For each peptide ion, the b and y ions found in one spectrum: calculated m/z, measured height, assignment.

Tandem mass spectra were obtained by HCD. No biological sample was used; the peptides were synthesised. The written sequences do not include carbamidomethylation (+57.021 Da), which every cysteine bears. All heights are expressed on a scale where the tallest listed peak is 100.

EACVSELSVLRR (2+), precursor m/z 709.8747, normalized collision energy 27
175.119 | 51 <y(1)>
201.087 | 3 <b(2)>
331.220 | 5 <y(2)>
361.118 | 30 <b(3)>
372.248 | 11 <y(6)^2>
444.304 | 5 <y(3)>
460.186 | 11 <b(4)>
480.285 | 9 <y(8)^2>
529.819 | 10 <y(9)^2>
609.835 | 24 <y(10)^2>
630.405 | 8 <y(5)>
645.353 | 100 <y(11)^2>
676.261 | 5 <b(6)>
743.489 | 25 <y(6)>
872.531 | 4 <y(7)>
959.563 | 17 <y(8)>
1058.632 | 5 <y(9)>
1244.630 | 39 <b(11)>

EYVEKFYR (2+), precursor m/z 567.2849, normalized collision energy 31
175.119 | 14 <y(1)>
293.113 | 37 <b(2)>
307.176 | 6 <y(4)^2>
338.182 | 14 <y(2)>
371.698 | 8 <y(5)^2>
392.182 | 4 <b(3)>
421.232 | 25 <y(6)^2>
485.251 | 44 <y(3)>
502.764 | 24 <y(7)^2>
521.224 | 1 <b(4)>
613.346 | 64 <y(4)>
742.388 | 100 <y(5)>
796.388 | 2 <b(6)>
841.457 | 67 <y(6)>
1004.520 | 4 <y(7)>

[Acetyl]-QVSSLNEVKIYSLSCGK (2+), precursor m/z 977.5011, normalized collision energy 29
147.113 | 23 <y(1)>
204.134 | 35 <y(2)>
270.145 | 100 <b(2)>
357.177 | 43 <b(3)>
364.165 | 55 <y(3)>
444.209 | 23 <b(4)>
451.197 | 89 <y(4)>
564.281 | 30 <y(5)>
651.313 | 72 <y(6)>
699.358 | 23 <y(12)^2>
799.416 | 22 <y(14)^2>
800.378 | 67 <b(7)>
814.376 | 96 <y(7)>
842.932 | 67 <y(15)^2>
892.467 | 94 <y(16)^2>
899.447 | 14 <b(8)>
927.460 | 78 <y(8)>
1055.555 | 87 <y(9)>
1140.626 | 39 <b(10)>
1154.624 | 49 <y(10)>
1283.666 | 30 <y(11)>
1303.689 | 17 <b(11)>
1397.709 | 57 <y(12)>
1510.793 | 16 <y(13)>
1684.857 | 22 <y(15)>

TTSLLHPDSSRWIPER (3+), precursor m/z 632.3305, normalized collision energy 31
175.119 | 25 <y(1)>
203.103 | 12 <b(2)>
290.135 | 7 <b(3)>
401.214 | 6 <y(3)>
403.219 | 7 <b(4)>
433.224 | 2 <b(8)^2>
514.298 | 2 <y(4)>
515.775 | 28 <y(8)^2>
573.289 | 4 <y(9)^2>
621.815 | 100 <y(10)^2>
653.362 | 6 <b(6)>
690.344 | 78 <y(11)^2>
691.347 | 17 <b(12)^2>
700.378 | 5 <y(5)>
746.886 | 43 <y(12)^2>
747.889 | 11 <b(13)^2>
803.428 | 16 <y(13)^2>
846.944 | 58 <y(14)^2>
865.441 | 2 <b(8)>
897.468 | 5 <y(15)^2>
1030.543 | 2 <y(8)>

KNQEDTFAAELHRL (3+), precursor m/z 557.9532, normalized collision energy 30
132.102 | 25 <y(1)>
213.135 | 7 <y(3)^2>
269.677 | 22 <y(4)^2>
288.203 | 20 <y(2)>
334.198 | 12 <y(5)^2>
358.664 | 7 <b(6)^2>
369.716 | 39 <y(6)^2>
405.235 | 27 <y(7)^2>
425.262 | 72 <y(3)>
432.198 | 4 <b(7)^2>
467.717 | 20 <b(8)^2>
478.769 | 6 <y(8)^2>
500.246 | 4 <b(4)>
529.293 | 9 <y(9)^2>
538.346 | 75 <y(4)>
586.807 | 5 <y(10)^2>
615.273 | 18 <b(5)>
667.389 | 73 <y(5)>
715.357 | 12 <y(12)^2>
716.321 | 62 <b(6)>
738.426 | 100 <y(6)>
772.379 | 23 <y(13)^2>
809.463 | 71 <y(7)>
863.389 | 44 <b(7)>
934.427 | 29 <b(8)>
956.531 | 8 <y(8)>
1005.464 | 15 <b(9)>
1134.506 | 10 <b(10)>

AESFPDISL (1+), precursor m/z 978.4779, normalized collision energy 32
201.087 | 57 <b(2)>
219.134 | 28 <y(2)>
288.119 | 61 <b(3)>
332.218 | 15 <y(3)>
435.187 | 8 <b(4)>
544.298 | 100 <y(5)>
647.267 | 3 <b(6)>
691.366 | 12 <y(6)>

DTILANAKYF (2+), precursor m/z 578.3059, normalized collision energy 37
166.086 | 54 <y(1)>
217.082 | 100 <b(2)>
329.150 | 39 <y(2)>
330.166 | 51 <b(3)>
443.250 | 14 <b(4)>
457.245 | 46 <y(3)>
514.287 | 5 <b(5)>
528.282 | 17 <y(4)>
642.325 | 12 <y(5)>
699.367 | 7 <b(7)>
713.362 | 29 <y(6)>
826.446 | 15 <y(7)>
990.525 | 8 <b(9)>

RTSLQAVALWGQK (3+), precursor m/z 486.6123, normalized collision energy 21
147.113 | 10 <y(1)>
293.669 | 25 <b(5)^2>
316.182 | 3 <y(5)^2>
329.188 | 48 <b(6)^2>
332.193 | 16 <y(3)>
351.700 | 6 <y(6)^2>
378.722 | 33 <b(7)^2>
401.235 | 14 <y(7)^2>
414.240 | 28 <b(8)^2>
458.272 | 22 <b(4)>
470.782 | 7 <b(9)^2>
500.782 | 3 <y(9)^2>
518.272 | 38 <y(4)>
563.822 | 3 <b(10)^2>
586.331 | 36 <b(5)>
631.356 | 33 <y(5)>
657.368 | 80 <b(6)>
702.393 | 100 <y(6)>
756.436 | 17 <b(7)>
801.462 | 22 <y(7)>
827.473 | 15 <b(8)>
872.499 | 22 <y(8)>
940.557 | 8 <b(9)>